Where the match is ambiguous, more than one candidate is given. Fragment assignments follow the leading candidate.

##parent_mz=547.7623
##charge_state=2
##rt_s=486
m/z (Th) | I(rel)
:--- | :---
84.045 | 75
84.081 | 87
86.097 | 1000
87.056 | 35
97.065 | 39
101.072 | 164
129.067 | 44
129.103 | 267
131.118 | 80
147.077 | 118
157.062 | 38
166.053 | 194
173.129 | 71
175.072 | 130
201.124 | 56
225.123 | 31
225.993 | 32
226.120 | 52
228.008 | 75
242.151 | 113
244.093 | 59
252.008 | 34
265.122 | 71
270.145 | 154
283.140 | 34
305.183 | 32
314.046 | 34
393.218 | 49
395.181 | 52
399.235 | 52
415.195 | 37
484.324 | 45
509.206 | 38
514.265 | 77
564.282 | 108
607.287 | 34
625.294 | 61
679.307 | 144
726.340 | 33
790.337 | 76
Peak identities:
84.045 Q-NH3 immonium
84.081 K-NH3 immonium
86.097 L/I immonium
87.056 N immonium
101.072 Q immonium
147.077 a2+
157.062 b2-H2O+
166.053 y1+
175.072 b2+
201.124 y2-CH4SO+
242.151 LQ internal
244.093 QD internal
265.122 y2+
270.145 b3-H2O+
393.218 y3+
395.181 y7-H2O++
399.235 GNKV internal
415.195 DGNK internal
564.282 y5+
679.307 y6+
790.337 y7-NH3+
Top hit: SSLQDGNKVM(ox)
Posterior probability: 0.99
PTMs: oxidation on M10
Monoisotopic mass: 1093.5074 Da
Precursor error: +2.4 ppm
Share of listed intensity explained: 72%
Protein match: Lipoprotein (NITMOv2_3711, A0A0K2GGL1)
Residues: 60-69
Specificity: one end was not made by the enzyme
Order taken from the database: L3-Q4, G6-N7

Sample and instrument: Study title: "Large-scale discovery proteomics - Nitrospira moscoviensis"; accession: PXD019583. Sample: Nitrospira moscoviensis. Conditions of this sample: strain: M-1; genome: NZ_CP011801.1; material: cells; medium: NOB mineral salts medium with nitrite; setting: membrane bioreactor, steady state; extract: membrane protein fraction (DDM solubilised). Digestion of the proteins employed chymotrypsin. The instrument was Q Exactive.